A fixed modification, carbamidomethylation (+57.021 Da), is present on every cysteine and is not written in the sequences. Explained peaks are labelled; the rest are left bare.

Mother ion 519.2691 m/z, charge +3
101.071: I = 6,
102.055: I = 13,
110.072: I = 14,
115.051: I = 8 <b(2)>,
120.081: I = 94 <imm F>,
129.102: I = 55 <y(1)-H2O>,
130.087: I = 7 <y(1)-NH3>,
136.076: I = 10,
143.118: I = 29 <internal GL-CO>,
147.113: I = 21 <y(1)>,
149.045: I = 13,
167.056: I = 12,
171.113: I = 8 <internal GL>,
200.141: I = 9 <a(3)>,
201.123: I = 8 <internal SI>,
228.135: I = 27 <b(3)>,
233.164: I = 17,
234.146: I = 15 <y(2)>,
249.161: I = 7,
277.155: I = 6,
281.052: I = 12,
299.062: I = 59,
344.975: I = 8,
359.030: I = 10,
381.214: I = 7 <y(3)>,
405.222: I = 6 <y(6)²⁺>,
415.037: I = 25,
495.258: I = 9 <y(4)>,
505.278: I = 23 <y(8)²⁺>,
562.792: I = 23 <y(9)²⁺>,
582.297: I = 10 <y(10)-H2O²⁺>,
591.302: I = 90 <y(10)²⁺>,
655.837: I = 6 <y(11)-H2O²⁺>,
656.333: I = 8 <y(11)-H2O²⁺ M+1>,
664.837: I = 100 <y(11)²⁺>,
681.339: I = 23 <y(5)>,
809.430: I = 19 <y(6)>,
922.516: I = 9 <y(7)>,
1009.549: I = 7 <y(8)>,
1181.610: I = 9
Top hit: GGLFGDSIKWNFSK
ID confidence: 99%
Share of listed intensity explained: 74%
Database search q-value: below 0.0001
Neutral mass: 1554.785 Da
Residues the ladder does not order: none

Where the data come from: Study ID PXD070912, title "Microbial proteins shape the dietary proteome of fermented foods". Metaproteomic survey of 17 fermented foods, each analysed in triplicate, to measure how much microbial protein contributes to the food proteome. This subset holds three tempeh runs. Experimental condition: material: tempeh; extract: SDS lysate, S-Trap tryptic peptides. Proteins were digested with trypsin. Setup: Orbitrap Exploris 480, HCD.